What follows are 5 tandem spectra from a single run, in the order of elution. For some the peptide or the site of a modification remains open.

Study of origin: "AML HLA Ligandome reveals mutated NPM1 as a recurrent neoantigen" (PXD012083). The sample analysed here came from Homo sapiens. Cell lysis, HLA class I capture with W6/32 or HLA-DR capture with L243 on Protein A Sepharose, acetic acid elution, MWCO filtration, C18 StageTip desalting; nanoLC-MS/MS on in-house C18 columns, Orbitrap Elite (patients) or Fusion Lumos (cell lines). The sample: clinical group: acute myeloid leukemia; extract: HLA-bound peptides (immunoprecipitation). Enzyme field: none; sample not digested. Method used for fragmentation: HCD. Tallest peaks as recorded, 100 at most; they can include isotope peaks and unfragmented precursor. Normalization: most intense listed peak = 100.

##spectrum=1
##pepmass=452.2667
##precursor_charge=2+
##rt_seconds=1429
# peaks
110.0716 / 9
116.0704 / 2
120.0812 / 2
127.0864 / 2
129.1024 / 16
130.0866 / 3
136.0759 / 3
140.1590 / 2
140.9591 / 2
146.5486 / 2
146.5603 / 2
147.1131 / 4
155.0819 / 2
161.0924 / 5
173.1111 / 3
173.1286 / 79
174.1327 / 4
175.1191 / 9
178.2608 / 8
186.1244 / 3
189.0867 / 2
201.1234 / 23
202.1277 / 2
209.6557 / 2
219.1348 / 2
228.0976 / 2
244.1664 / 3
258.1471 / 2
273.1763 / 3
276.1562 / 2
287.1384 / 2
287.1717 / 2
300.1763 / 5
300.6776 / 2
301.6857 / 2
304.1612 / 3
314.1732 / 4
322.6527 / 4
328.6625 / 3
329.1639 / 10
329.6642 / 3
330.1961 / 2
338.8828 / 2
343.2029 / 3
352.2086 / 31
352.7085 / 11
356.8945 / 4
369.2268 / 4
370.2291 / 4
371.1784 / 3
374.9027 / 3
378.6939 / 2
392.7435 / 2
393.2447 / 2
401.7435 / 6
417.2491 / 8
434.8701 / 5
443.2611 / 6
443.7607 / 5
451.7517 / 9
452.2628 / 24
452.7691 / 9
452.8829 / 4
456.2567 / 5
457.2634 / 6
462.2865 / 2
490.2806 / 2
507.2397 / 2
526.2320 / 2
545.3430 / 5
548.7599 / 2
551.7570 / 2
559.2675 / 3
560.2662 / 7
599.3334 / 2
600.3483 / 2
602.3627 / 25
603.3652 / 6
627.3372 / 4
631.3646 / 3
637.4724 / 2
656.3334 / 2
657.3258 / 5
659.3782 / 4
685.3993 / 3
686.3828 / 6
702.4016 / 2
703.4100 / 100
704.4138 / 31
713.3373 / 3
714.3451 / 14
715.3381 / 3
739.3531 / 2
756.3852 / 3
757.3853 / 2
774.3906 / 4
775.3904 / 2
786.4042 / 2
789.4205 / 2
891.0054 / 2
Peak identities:
mz,ion
175.1191,y1 +R
304.1612,y2 +E
417.2491,y3 +L
545.3430,y4 +K
273.1763,y4++
602.3627,y5 +G
301.6857,y5++
703.4100,y6 +T
352.2086,y6++
401.7435,y7++ +V
201.1234,b2 +TV
287.1384,y2-NH3
685.3993,y6-H2O
686.3828,y6-NH3
343.2029,y6-H2O++
173.1286,a2
443.2611,precursor-H2O++
186.1244,GK internal
258.1471,VTG internal
287.1717,TGK internal
174.1327,a2 M+1
202.1277,b2 M+1
352.7085,y6++ M+1
443.7607,precursor-H2O++ M+1
603.3652,y5 M+1
704.4138,y6 M+1
Best hit: TVTGKLER - 0.98
Modifications: none | Mass error: +0.4 ppm | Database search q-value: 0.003

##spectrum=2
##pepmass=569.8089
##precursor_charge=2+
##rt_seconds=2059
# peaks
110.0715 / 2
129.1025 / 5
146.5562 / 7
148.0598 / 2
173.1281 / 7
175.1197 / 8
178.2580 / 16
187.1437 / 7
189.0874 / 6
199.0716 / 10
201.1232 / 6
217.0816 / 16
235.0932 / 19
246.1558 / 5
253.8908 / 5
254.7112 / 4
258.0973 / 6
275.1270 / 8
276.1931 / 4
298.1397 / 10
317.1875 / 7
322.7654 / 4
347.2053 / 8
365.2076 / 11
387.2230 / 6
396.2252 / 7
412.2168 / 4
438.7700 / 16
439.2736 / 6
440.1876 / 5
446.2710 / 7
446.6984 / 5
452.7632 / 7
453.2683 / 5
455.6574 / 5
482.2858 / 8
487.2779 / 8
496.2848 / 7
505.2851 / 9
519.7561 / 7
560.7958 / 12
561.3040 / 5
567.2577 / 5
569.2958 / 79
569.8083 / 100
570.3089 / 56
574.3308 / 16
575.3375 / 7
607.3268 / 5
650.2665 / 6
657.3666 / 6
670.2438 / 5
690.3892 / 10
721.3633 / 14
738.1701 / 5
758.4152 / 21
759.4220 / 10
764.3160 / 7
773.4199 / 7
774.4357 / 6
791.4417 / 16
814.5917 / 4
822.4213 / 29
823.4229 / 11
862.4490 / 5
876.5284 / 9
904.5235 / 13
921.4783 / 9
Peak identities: no ion series assigned
Best hit: no peptide assigned

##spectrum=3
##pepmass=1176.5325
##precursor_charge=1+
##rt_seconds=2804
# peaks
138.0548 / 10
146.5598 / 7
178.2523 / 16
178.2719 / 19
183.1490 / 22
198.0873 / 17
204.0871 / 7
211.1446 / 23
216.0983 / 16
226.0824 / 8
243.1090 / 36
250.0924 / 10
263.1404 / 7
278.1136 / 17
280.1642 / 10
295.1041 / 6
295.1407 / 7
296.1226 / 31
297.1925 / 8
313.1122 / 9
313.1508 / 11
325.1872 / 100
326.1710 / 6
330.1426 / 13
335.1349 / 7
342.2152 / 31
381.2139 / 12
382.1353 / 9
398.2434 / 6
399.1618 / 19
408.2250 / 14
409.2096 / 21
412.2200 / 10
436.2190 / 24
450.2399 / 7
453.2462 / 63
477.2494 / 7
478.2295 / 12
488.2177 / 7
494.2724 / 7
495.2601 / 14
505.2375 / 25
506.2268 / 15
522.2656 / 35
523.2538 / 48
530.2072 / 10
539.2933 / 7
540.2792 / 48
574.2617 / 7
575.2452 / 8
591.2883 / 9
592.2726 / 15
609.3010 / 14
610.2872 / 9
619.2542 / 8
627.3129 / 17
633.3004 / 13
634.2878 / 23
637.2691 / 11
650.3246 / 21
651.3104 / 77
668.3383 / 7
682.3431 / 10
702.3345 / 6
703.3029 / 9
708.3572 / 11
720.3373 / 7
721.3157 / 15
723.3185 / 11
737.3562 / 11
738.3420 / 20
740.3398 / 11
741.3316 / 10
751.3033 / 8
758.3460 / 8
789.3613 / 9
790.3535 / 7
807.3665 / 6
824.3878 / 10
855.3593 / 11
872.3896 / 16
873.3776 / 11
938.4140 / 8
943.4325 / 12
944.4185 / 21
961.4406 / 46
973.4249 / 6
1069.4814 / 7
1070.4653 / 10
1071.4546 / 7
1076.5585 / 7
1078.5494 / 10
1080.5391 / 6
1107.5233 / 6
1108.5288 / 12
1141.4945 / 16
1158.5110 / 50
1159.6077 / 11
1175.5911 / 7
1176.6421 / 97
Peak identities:
mz,ion
335.1349,y3 +MNA
637.2691,y6 +QSS
751.3033,y7 +N
961.4406,y9 +PL
216.0983,b2 +QS
313.1508,b3 +P
540.2792,b5 +LN
668.3383,b6 +Q
619.2542,y6-H2O
943.4325,y9-H2O
944.4185,y9-NH3
522.2656,b5-H2O
523.2538,b5-NH3
650.3246,b6-H2O
651.3104,b6-NH3
737.3562,b7-H2O
738.3420,b7-NH3
824.3878,b8-H2O
1069.4814,b10-H2O
1070.4653,b10-NH3
1158.5110,precursor-H2O
325.1872,PLN internal
330.1426,NQS internal
412.2200,SPLN internal
453.2462,PLNQ internal
627.3129,PLNQSS internal
Best hit: QSPLNQSSMNA - 0.98
Modifications: none | Mass error: +1.0 ppm | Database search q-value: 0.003

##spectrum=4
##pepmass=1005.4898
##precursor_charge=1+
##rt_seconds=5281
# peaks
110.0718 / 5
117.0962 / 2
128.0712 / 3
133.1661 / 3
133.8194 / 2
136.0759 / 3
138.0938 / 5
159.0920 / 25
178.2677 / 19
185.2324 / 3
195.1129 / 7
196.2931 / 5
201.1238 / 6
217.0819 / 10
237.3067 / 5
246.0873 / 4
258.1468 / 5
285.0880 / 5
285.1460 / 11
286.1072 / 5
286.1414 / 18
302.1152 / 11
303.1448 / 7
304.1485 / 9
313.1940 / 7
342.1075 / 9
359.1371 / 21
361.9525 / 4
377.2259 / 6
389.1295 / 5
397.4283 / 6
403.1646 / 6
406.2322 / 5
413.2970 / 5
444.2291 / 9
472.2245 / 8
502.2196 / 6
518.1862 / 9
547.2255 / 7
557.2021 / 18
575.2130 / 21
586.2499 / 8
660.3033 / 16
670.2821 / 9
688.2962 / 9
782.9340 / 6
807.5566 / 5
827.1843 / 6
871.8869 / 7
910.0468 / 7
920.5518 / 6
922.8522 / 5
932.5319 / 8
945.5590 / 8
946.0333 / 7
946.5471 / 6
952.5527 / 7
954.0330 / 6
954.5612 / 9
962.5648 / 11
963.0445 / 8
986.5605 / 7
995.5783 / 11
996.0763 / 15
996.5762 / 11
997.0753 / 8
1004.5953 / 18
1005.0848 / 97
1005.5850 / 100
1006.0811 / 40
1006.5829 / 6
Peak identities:
mz,ion
217.0819,b2 +SE
403.1646,b3 +W
518.1862,b4 +D
575.2130,b5 +G
688.2962,b6 +I
201.1238,y2-H2O
557.2021,b5-H2O
670.2821,b6-H2O
660.3033,a6
286.1414,DGI internal
359.1371,WDG internal
472.2245,WDGI internal
159.0920,Imm-W
Best hit: SEWDGIVTV - 0.90
Modifications: none | Mass error: +1.0 ppm | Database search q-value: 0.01

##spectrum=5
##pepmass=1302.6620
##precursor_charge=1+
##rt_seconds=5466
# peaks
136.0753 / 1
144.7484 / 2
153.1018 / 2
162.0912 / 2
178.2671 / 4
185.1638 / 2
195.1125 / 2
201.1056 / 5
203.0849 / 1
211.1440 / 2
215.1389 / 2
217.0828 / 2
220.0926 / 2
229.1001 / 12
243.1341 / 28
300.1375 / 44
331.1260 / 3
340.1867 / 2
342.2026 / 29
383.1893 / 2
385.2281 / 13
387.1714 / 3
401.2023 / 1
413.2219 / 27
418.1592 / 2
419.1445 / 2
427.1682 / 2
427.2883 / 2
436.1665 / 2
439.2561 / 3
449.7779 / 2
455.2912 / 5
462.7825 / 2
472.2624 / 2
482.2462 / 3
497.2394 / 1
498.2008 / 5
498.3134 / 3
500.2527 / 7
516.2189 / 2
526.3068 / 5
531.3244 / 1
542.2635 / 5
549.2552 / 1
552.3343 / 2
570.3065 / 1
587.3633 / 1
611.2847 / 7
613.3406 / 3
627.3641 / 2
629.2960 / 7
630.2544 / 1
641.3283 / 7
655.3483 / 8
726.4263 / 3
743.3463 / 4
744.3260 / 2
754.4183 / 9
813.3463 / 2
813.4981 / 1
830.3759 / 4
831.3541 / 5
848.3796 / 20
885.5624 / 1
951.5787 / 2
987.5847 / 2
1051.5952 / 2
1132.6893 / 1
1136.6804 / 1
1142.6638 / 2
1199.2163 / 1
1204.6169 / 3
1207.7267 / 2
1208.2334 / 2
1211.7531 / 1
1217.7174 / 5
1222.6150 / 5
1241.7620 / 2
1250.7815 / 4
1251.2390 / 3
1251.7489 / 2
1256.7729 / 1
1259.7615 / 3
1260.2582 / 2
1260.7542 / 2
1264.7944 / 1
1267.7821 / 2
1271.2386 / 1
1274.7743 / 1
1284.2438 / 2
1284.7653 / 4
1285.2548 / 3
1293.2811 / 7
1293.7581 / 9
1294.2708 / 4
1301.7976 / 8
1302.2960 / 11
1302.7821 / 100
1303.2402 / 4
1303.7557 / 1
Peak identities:
mz,ion
220.0926,y2 +NS
436.1665,y4 +SE
549.2552,y5 +L
848.3796,y8 +PMA
243.1341,b2 +LE
342.2026,b3 +V
455.2912,b4 +I
552.3343,b5 +P
754.4183,b7 +MA
331.1260,y3-H2O
418.1592,y4-H2O
830.3759,y8-H2O
831.3541,y8-NH3
215.1389,a2
427.2883,a4
726.4263,a7
300.1375,PMA internal
401.2023,ALSE internal
413.2219,IPMA internal
439.2561,EVIP internal
500.2527,PMALS internal
629.2960,PMALSE internal
Best hit: LEVIPMALSENS - 0.95
Modifications: none | Mass error: +0.8 ppm | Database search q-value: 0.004